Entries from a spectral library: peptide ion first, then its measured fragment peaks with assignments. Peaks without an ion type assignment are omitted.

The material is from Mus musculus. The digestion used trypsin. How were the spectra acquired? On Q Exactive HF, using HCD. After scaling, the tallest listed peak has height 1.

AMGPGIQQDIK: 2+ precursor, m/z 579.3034
129.102 [1.000] = y_1-H2O
130.087 [0.387] = y_1-NH3
147.113 [0.693] = y_1
175.090 [0.584] = a_2
203.085 [0.216] = b_2
212.103 [0.241] = int(GPG)
260.197 [0.688] = y_2
372.152 [0.206] = int(QQD)
375.225 [0.162] = y_3
503.283 [0.180] = y_4
614.314 [0.149] = y_5-NH3
631.341 [0.305] = y_5
639.311 [0.205] = int(PGIQQD)
801.446 [0.437] = y_7
955.523 [0.358] = y_9
Certainty: confident

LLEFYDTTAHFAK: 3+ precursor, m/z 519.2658
110.072 [0.267] = immonium H
120.081 [0.693] = immonium F
129.103 [0.402] = y_1-H2O
130.087 [0.154] = y_1-NH3
136.076 [1.000] = immonium Y
147.113 [0.160] = y_1
199.181 [0.610] = a_2
209.103 [0.070] = int(AH)
215.139 [0.169] = int(LE-CO)
218.150 [0.076] = y_2
227.175 [0.130] = b_2
243.134 [0.107] = int(LE)
249.124 [0.360] = int(EF-CO)
257.140 [0.071] = int(HF-CO)
277.118 [0.073] = int(EF)
279.097 [0.077] = int(YD)
285.135 [0.109] = int(HF)
365.218 [0.101] = y_3
502.279 [0.139] = y_4
573.314 [0.083] = y_5
674.362 [0.090] = y_6
775.410 [0.091] = y_7
890.437 [0.180] = y_8
1053.501 [0.126] = y_9
Certainty: confident

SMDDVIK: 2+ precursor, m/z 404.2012
129.102 [0.464] = y_1-H2O
130.086 [0.425] = y_1-NH3
147.113 [0.574] = y_1
191.085 [1.000] = a_2
219.080 [0.138] = b_2
242.186 [0.086] = y_2-H2O
260.197 [0.615] = y_2
330.130 [0.868] = int(DDV)
334.107 [0.034] = b_3
359.265 [0.166] = y_3
362.102 [0.242] = int(MDD)
443.214 [0.057] = int(DDVI)
449.135 [0.046] = b_4
461.170 [0.101] = int(MDDV)
474.293 [0.189] = y_4
589.320 [0.829] = y_5
720.361 [0.135] = y_6
Certainty: confident